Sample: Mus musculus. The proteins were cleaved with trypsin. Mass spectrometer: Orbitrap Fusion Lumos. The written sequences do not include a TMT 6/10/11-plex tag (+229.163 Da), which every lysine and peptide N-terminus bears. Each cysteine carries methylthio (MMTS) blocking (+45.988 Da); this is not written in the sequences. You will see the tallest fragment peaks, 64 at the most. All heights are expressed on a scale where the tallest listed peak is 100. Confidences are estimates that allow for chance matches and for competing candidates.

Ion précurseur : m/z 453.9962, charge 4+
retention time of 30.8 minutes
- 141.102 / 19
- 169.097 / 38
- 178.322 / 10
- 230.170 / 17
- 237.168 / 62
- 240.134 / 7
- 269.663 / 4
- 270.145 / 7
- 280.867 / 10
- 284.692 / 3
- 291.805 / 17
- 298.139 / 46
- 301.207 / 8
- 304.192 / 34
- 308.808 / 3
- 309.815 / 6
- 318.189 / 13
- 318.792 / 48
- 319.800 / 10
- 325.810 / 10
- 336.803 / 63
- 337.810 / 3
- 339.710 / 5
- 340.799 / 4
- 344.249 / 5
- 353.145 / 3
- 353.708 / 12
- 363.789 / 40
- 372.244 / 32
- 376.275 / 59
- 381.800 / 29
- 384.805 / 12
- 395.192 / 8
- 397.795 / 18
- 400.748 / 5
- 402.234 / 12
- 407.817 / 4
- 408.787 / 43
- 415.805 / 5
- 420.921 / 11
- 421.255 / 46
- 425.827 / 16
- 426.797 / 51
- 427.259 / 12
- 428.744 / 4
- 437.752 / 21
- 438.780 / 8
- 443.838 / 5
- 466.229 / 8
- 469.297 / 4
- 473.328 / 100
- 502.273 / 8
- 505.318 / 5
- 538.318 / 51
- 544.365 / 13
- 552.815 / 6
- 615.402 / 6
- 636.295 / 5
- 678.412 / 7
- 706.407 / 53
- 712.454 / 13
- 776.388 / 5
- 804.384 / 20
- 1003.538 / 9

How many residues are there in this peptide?
It has 14 residues.

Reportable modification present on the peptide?
Yes. The peptide carries the following: phosphorylation on S4.

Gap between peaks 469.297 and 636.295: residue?
A residue mass of 166.998, that of serine (S) with phosphorylation, matches the observed gap of 166.998.

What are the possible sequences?
* AAPS(+79.97)PAPAEPAAPK (0.99)

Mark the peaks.
tag ion: 230.170
y2 2+: 237.168
internal APA: 240.134
internal PAE: 298.139
b1: 301.207
a2: 344.249
b2: 372.244
y1: 376.275
internal PAEP: 395.192
y6 2+: 421.255
internal PAPAE: 466.229
b3: 469.297
y2: 473.328
b4-H3PO4: 538.318
y3: 544.365
y4: 615.402
b4: 636.295
b6-H3PO4: 706.407
y5: 712.454
a6: 776.388
b6: 804.384
b9-H3PO4: 1003.538